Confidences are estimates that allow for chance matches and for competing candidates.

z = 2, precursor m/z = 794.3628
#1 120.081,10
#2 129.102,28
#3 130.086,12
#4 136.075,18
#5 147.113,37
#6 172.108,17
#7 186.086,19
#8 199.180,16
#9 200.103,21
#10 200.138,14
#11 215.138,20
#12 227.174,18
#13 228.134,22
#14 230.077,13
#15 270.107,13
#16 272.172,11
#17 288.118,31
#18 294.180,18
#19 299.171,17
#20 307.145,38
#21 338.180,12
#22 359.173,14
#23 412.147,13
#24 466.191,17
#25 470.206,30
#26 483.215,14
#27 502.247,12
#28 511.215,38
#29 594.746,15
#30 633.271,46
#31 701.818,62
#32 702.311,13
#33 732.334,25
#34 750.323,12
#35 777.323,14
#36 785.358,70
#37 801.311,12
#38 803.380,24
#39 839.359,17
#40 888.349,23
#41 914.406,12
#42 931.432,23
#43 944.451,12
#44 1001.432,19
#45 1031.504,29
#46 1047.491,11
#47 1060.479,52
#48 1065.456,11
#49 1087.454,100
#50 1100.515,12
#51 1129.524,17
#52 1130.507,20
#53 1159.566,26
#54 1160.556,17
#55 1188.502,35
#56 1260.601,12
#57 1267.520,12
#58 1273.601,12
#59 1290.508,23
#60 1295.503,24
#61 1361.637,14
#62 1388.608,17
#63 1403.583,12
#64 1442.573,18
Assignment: QADNVEQAVYYC(cam)K (confidence 99%)
Mods: carbamidomethylation on C12 | Calculated mass: 1586.7035 Da | Precursor error: +4.7 ppm | Intensity explained: 43% | Cleavages seen: 11 of 12 | Residues the ladder does not order: Q1-A2
Peak identities:
147.11,y1
307.15,y2
470.21,y3
633.27,y4
732.33,y5
803.38,y6
931.43,y7
1060.48,y8
1159.57,y9
1273.60,y10
1388.61,y11
200.10,b2
785.36,b7
129.10,y1-H2O
130.09,y1-NH3
914.41,y7-NH3
412.15,b4-NH3
511.22,b5-NH3
839.36,b8-NH3
1100.52,b10-H2O
172.11,a2
299.17,int QAV
136.08,imm Y

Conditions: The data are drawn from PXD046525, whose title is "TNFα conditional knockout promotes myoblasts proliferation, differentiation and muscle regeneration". The sample derives from Mus musculus. The sample: material: primary myoblasts; genotype: floxed control (Tnf flox); time: 2 days differentiation; extract: nuclear protein fraction. The protein sample was treated with trypsin for digestion. Instrument: Orbitrap Exploris 480 (fragmentation by HCD).